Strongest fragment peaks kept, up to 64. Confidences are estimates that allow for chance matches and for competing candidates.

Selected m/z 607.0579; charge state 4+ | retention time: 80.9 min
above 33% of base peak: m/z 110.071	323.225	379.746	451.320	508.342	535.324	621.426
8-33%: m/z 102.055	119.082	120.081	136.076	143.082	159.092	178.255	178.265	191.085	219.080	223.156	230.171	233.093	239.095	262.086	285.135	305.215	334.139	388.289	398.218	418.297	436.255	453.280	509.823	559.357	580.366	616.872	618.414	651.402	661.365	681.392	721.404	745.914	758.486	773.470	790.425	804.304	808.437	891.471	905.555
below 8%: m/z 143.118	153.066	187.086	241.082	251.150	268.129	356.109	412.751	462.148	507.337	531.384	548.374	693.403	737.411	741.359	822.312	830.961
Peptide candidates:
* SMTC(cam)PSTGLEEDVLFHIGK(tmtpro) (confident, 99%)
Mods: carbamidomethylation on C4 and a TMTpro tag on K19
Calculated mass: 2424.1990 Da
Precursor mass error: +1.4 ppm
Source protein: 2-oxoglutarate dehydrogenase complex component E1 (Ogdh, Q60597)
Measured neutral mass: 2424.202 Da
Stretches of unproven order: S1-M2, T3-T7
Fragment annotation:
  508.342 y2
  621.426 y3
  110.071 immonium H
  451.320 y1
  379.746 y4^2+
  758.486 y4
  191.085 a2
  120.081 immonium F
  305.215 cleaved tag
  681.392 y9^2+
  453.280 y5^2+
  398.218 int LFH
  219.080 b2
  509.823 y6^2+
  285.135 int FH
  745.914 y10^2+
  102.055 immonium E
  905.555 y5
  804.304 b8-H2O
  262.086 int TC(cam)
  616.872 y8^2+
  559.357 y7^2+
  223.156 int HI-CO
  251.150 int HI
  822.312 b8
  830.961 y12^2+
  462.148 b4-H2O

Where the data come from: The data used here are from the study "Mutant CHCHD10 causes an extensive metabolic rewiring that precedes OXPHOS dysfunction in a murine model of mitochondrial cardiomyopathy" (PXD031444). The origin of the sample is Mus musculus. Conditions of this sample: material: heart. Proteolysis: trypsin. Spectra were acquired by HCD fragmentation; the instrument was Orbitrap Fusion Lumos.